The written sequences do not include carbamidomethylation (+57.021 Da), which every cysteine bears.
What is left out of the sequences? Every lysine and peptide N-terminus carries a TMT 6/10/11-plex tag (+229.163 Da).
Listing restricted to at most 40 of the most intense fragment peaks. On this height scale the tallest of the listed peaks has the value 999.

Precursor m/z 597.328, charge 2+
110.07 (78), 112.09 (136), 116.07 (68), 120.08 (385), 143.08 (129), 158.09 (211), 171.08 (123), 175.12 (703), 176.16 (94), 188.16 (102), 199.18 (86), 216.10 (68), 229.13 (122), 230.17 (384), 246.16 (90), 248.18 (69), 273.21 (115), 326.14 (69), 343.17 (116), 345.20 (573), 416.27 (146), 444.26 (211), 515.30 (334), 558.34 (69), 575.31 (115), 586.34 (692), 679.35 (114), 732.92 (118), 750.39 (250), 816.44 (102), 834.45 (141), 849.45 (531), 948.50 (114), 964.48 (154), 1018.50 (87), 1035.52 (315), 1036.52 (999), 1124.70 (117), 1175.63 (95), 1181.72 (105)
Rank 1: DVAAFTNAR (0.99)
Elemental formula: C49[13C]4H85N14[15N]O16
Explained intensity: 66%
Protein: Dolichyl-diphosphooligosaccharide--protein glycosyltransferase subunit 1 (NEMVEDRAFT_v1g241029, A7RVR9)
Protein's organism: Nematostella vectensis
Neutral mass: 1192.641 Da
Peak assignments: imm(R-NH3) 112.09; imm(F) 120.08; internal AA 143.08; y1-NH3 158.09; y1 175.12; internal TN 216.10; y2-NH3 229.13; intact tag 230.17; y2 246.16; y3-NH3 343.17; b1 345.20; a2 416.27; b2 444.26; b3 515.30; a4 558.34; b4 586.34; y6 679.35; y7 750.39; b6-H2O 816.44; b6 834.45; y8 849.45; b7 948.50

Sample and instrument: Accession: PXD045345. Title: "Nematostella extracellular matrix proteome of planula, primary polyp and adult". Material from Nematostella vectensis was analysed. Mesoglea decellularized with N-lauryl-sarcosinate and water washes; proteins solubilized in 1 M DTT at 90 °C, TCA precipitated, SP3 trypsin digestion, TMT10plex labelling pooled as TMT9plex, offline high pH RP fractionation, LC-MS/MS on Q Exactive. Experimental condition: material: decellularized mesoglea (extracellular matrix). Peptides were generated by digestion with trypsin. For these measurements the instrument was Q Exactive.